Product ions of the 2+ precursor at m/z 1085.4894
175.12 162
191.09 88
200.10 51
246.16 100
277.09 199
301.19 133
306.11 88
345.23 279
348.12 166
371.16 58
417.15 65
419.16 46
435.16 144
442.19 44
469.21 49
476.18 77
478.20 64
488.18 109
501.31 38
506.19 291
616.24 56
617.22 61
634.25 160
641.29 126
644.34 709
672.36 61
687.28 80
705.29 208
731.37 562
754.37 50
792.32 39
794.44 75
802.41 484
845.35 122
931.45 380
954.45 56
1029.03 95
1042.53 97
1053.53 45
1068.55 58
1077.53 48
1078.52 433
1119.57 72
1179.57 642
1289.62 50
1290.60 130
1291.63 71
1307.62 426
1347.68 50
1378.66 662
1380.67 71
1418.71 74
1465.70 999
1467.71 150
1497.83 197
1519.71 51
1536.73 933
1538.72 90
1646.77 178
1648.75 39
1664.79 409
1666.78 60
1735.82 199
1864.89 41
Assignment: SAM[Oxidation]EAQASAQTFEASPSDVAR (0.99)
Modifications: oxidation on M3
Molecular formula: C88H140N26O36S
Theoretical neutral mass: 2168.9644 Da
Cleavages seen: 16 of 20
Taxon: Streptomyces rimosus
Precursor neutral mass: 2168.964 Da
Order taken from the database: S1-M3, P16-D18
Interpreted peaks:
y1: 175.12
internal-AQ: 200.10
y2: 246.16
internal-M[Oxidation]E: 277.09
b3: 306.11
y3: 345.23
internal-AM[Oxidation]E: 348.12
b4-CH4SO: 371.16
b4-H2O: 417.15
internal-AM[Oxidation]EA: 419.16
b4: 435.16
b5-CH4SO: 442.19
internal-M[Oxidation]EAQ: 476.18
a5: 478.20
b5-H2O: 488.18
b5: 506.19
b6-H2O: 616.24
b6-NH3: 617.22
b6: 634.25
b7-CH4SO: 641.29
y6: 644.34
b7-H2O: 687.28
b7: 705.29
y7: 731.37
b8: 792.32
y8: 802.41
b9-H2O: 845.35
y9: 931.45
y10: 1078.52
y11: 1179.57
y12-H2O: 1289.62
y12-NH3: 1290.60
y12: 1307.62
y13: 1378.66
y14: 1465.70
y15-NH3: 1519.71
y15: 1536.73
y16-H2O: 1646.77
y16: 1664.79
y17: 1735.82

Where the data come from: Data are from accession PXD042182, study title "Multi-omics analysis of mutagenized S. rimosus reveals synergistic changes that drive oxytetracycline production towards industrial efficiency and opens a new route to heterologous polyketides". The sample originates from Streptomyces rimosus subsp. rimosus. Recorded for this sample: material: cells. The protease used was trypsin. The instrument was Q Exactive HF. Fragment peaks have been charge-reduced to 1+ wherever their charge could be determined.